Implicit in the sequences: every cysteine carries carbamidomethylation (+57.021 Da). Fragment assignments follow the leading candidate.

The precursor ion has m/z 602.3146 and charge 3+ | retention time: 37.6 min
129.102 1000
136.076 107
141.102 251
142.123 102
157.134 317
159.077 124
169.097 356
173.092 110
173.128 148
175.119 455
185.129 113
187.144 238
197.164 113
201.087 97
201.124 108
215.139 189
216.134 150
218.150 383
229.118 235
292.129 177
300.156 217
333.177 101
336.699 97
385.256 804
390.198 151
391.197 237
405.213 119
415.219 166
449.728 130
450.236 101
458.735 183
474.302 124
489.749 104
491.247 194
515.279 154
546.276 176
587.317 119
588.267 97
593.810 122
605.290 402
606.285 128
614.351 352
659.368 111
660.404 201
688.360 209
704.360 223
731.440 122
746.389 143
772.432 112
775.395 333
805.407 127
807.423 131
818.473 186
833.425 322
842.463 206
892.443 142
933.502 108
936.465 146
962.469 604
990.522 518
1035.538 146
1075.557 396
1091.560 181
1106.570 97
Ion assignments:
y1-H2O: 129.102
y2-NH3: 201.124
b2: 216.134
y2: 218.150
internal VEA: 300.156
y3: 333.177
y4: 390.198
y5: 491.247
b5: 515.279
y6-NH3: 588.267
y6: 605.290
b6: 614.351
y7: 704.360
y8: 805.407
b8: 842.463
y9: 892.443
Top hit: SKVEAVLDASTVNTGN(deam)AK
Posterior probability: 99%
Elemental formula: C75H129N21O30
Calculated monoisotopic mass: 1803.9214 Da
Bond coverage: 12 of 17
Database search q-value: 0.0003
Source protein: YceI-like family protein (MXAN_5877, Q1D009)
Residues: 66-83
Neutral mass: 1803.922 Da

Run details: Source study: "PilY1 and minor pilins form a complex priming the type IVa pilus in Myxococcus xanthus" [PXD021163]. Source organism: Myxococcus xanthus DK 1622. Experimental condition: strain: DK1622 derivative. Cleaved with trypsin. The measurements were made on Q Exactive.